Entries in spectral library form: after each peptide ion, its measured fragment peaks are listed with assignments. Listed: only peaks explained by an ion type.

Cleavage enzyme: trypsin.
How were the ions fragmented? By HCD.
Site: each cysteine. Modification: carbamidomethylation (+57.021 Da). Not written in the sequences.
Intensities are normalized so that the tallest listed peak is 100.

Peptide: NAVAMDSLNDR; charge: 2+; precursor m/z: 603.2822
143.118(22) internal AV-CO
158.092(42) a2
171.113(37) internal AV
175.119(22) y1
186.087(47) b2
257.160(4) a3
267.145(7) b3-H2O
268.128(11) b3-NH3
285.155(47) b3
356.192(6) b4
517.275(5) y4
719.333(33) y6
850.371(41) y7
921.407(100) y8
1020.476(33) y9
ID confidence: very strong, 99%

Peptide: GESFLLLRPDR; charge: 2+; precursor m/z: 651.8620
159.076(15) a2
175.119(100) y1
187.071(24) b2
256.092(13) b3-H2O
274.103(22) b3
387.198(36) y3
403.160(17) b4-H2O
441.777(11) y7++
558.830(56) y9++
639.358(37) y5-NH3
642.854(7) precursor-H2O++
752.442(37) y6-NH3
916.522(14) b8
1128.604(55) b10
ID confidence: very strong, 99%

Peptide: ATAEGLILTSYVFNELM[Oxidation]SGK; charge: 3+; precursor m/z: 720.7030
145.097(22) a2
155.082(22) b2-H2O
173.092(34) b2
201.087(13) internal AE
204.134(7) y2
226.118(28) b3-H2O
258.109(21) internal AEG
284.197(11) internal GLI
291.166(36) y3
371.193(12) internal AEGL
374.204(18) y4-CH4SO
391.163(12) internal FNE
438.202(30) y4
487.289(17) y5-CH4SO
515.285(11) a6
525.265(21) b6-H2O
543.277(30) b6
551.284(30) y5
616.329(12) y6-CH4SO
638.351(23) b7-H2O
656.361(31) b7
680.322(27) y6
730.372(27) y7-CH4SO
751.433(12) b8-H2O
769.447(15) b8
794.371(78) y7
877.444(60) y8-CH4SO
939.514(12) b10-H2O
941.439(100) y8
976.510(21) y9-CH4SO
1040.509(40) y9
1203.570(11) y10
ID confidence: very strong, 99%

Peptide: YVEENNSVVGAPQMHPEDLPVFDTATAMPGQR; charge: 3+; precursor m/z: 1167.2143
235.143(68) a2
263.139(51) b2
392.182(22) b3
440.228(12) y4-NH3
457.251(64) y4
494.219(23) internal PQMH
588.297(10) y5
659.330(19) y6
760.380(28) y7
932.461(61) y9
1047.490(31) y10
1169.543(74) y21++
1194.541(35) y11
1196.555(11) y22-NH3++
1233.592(50) y23++
1283.106(48) y24++
1376.163(10) y26++
1376.666(26) y26++ isotope
1390.681(91) y13
1490.195(11) y28++
1503.751(36) y14
1554.716(11) y29++
1844.881(100) y17
ID confidence: very strong, 99%

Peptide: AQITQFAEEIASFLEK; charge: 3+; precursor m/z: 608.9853
147.113(13) y1
183.077(17) b2-NH3
197.128(9) internal IT-H2O
200.103(59) b2
201.086(14) internal AE
215.138(14) internal IT
219.112(8) internal FA
230.113(16) internal TQ
235.107(9) internal SF
241.081(10) internal EE-H2O
258.145(17) y2-H2O
259.092(14) internal EE
276.156(20) y2
288.133(15) internal ASF-H2O
306.145(11) internal ASF
313.186(16) b3
325.188(9) internal QIT-H2O
343.198(11) internal QIT
377.182(10) internal TQF
389.239(22) y3
396.222(9) b4-H2O
414.233(10) b4
419.230(9) internal IASF
524.280(11) b5-H2O
525.272(8) b5-NH3
536.307(19) y4
542.291(21) b5
623.339(55) y5
672.339(11) b6-NH3
689.363(25) b6
694.376(100) y6
760.393(10) b7
807.461(40) y7
889.437(9) b8
936.502(26) y8
1018.479(8) b9
1065.546(23) y9
1136.585(9) y10
ID confidence: very strong, 99%